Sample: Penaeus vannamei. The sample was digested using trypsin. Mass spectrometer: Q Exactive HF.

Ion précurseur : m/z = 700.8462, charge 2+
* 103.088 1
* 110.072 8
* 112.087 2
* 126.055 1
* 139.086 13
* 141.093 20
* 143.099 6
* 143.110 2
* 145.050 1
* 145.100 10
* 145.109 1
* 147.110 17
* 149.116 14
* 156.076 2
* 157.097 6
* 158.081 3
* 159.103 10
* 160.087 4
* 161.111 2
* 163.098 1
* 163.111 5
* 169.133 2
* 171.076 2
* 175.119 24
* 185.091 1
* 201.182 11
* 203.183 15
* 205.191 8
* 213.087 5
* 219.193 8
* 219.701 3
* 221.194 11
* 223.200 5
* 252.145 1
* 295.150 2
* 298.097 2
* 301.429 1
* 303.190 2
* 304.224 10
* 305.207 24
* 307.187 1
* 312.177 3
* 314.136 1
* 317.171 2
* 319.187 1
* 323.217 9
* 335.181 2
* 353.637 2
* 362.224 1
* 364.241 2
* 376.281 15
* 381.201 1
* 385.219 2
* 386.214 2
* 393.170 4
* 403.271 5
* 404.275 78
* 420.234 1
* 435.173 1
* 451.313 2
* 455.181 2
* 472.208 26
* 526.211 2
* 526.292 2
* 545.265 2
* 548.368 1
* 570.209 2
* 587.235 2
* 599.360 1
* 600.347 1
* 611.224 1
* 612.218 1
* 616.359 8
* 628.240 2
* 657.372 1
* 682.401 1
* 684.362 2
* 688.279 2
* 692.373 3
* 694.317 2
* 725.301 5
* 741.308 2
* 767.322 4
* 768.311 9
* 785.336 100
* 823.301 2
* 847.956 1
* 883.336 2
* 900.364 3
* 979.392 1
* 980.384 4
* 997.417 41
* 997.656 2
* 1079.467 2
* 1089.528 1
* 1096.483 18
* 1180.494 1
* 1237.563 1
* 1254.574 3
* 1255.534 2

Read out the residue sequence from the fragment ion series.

The neutral mass calculated from the precursor m/z 700.8462 and charge 2+ is 1399.678 Da.

y ions: C-terminus first, starting mass water plus a proton (19.018):
y1 175.119: +156.101 = R
y2 312.177: +137.058 = H
y3 472.208: +160.031 = C(+57.02)
y4 587.235: +115.027 = D
y5 688.279: +101.044 = T
y6 785.336: +97.057 = P
y7 900.364: +115.028 = D
y8 997.417: +97.053 = P
Remaining mass between the last y ion and MH+: 403.27 = V with the terminal +304.21

Reading the b ions from the N-terminus, with a proton (1.007) as the start:
b1 404.275: +403.268 = V with the terminal +304.21
b3 616.359: +212.084 = tentatively D + P, order unknown
b ion 1089.528: +473.169 = an open gap
Step from the final b ion to the whole peptide (MH+ - H2O): 293.15 = tentatively H + R, order unknown

For the matched peptide, [+304.2054]-VPDPTDC[+57.0215]HR, the calculated mass is 1399.682 Da.

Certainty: near certain, 99%
Matched peaks: 175.119 is y1 | 312.177 is y2 | 472.208 is y3 | 587.235 is y4 | 688.279 is y5 | 785.336 is y6 | 393.170 is y6++ | 900.364 is y7 | 997.417 is y8 | 404.275 is b1 | 616.359 is b3 | 1089.528 is b7 | 295.150 is y2-NH3 | 455.181 is y3-NH3 | 570.209 is y4-NH3 | 767.322 is y6-H2O | 768.311 is y6-NH3 | 883.336 is y7-NH3 | 979.392 is y8-H2O | 980.384 is y8-NH3 | 376.281 is a1 | 185.091 is internal-PD-CO | 213.087 is internal-PD | 298.097 is internal-C[+57.0215]H | 314.136 is internal-DPT | 526.211 is internal-PDPTD | 611.224 is internal-PTDC[+57.0215]H | 110.072 is imm H | 112.087 is imm R-NH3